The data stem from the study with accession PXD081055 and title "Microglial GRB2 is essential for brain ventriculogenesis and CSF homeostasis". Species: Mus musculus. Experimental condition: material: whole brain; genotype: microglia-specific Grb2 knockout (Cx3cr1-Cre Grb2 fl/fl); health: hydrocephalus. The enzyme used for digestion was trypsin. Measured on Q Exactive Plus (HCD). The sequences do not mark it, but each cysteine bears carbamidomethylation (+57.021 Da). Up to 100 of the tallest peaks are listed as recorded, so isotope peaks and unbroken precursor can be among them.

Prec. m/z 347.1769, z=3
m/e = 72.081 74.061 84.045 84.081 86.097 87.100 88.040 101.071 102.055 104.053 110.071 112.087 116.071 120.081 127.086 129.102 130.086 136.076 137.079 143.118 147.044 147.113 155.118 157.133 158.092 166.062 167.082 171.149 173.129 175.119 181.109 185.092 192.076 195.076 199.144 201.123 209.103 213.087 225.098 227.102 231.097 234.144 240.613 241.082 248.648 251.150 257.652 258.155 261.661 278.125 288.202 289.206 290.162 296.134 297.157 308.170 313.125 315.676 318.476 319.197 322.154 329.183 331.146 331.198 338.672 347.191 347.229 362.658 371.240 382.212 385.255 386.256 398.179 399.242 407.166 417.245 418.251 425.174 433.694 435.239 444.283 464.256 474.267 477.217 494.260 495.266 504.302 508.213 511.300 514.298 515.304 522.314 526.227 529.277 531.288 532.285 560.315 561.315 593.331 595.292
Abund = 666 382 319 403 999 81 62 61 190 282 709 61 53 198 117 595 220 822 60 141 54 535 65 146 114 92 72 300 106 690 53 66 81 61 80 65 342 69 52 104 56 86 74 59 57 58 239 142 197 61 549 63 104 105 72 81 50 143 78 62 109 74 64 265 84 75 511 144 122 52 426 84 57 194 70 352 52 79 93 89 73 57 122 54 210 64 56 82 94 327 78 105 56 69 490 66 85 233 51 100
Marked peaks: 175.119 [y1] | 288.202 [y2] | 417.245 [y3] | 514.298 [y4] | 257.652 [y4++] | 209.103 [b2] | 296.134 [b3] | 425.174 [b4] | 526.227 [b5] | 158.092 [y1-NH3] | 248.648 [y4-H2O++] | 278.125 [b3-H2O] | 407.166 [b4-H2O] | 508.213 [b5-H2O] | 181.109 [a2] | 74.061 [imm T] | 84.045 [imm E-H2O] | 86.097 [imm L/I] | 102.055 [imm E] | 110.071 [imm H] | 112.087 [imm R-NH3] | 87.100 [imm L/I 13C] | 258.155 [y4++ 13C] | 289.206 [y2 13C] | 418.251 [y3 13C] | 515.304 [y4 13C]
Best match: AHSETPEIR, very high, 99%
Elemental formula: C43H70N14O16
Calculated mass: 1038.5094 Da
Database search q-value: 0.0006
Source protein: Misshapen-like kinase 1 (Mink1, Q9JM52)
Position in protein: 980-988
Observed mass: 1038.509 Da
Residues the ladder does not order: A1-H2